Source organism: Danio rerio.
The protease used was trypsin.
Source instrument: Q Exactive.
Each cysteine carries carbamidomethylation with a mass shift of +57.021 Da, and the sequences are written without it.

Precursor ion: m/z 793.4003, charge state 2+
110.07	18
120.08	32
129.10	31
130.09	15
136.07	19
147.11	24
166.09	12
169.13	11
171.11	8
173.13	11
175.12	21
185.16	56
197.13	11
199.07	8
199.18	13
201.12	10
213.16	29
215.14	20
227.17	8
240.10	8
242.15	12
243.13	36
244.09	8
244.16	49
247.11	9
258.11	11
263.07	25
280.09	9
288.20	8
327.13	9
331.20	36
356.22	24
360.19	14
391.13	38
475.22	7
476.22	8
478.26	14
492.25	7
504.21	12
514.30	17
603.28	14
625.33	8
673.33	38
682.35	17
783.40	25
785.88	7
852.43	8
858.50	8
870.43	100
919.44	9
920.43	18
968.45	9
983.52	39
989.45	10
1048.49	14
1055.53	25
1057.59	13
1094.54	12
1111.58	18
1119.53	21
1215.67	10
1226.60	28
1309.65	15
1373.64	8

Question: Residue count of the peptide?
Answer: 14 residues in total.

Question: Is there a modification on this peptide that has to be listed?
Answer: Yes, the peptide is modified: oxidation on M3.

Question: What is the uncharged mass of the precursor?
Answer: 1584.786 Da = 2 × (m/z − 1.00728).

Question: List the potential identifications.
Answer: LVM[+15.9949]DQISTGFFSPK
Chance of being right: 99%

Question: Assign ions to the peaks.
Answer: 120.08 -> imm(F), 129.10 -> y1-H2O, 130.09 -> y1-NH3, 147.11 -> y1, 173.13 -> int IS-CO, 185.16 -> a2, 201.12 -> int IS, 213.16 -> b2, 242.15 -> int QI, 244.09 -> int DQ, 244.16 -> y2, 247.11 -> int VM[+15.9949], 263.07 -> int M[+15.9949]D, 331.20 -> y3, 360.19 -> b3, 391.13 -> int M[+15.9949]DQ, 475.22 -> b4, 478.26 -> y4, 504.21 -> int M[+15.9949]DQI, 603.28 -> b5, 625.33 -> y5, 682.35 -> y6, 783.40 -> y7, 852.43 -> y8-H2O, 870.43 -> y8, 983.52 -> y9, 1094.54 -> y10-NH3, 1111.58 -> y10, 1226.60 -> y11, 1309.65 -> y12-CH4SO, 1373.64 -> y12

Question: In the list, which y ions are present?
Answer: y1, y2, y3, y4, y5, y6, y7, y8, y9, y10, y11 and y12.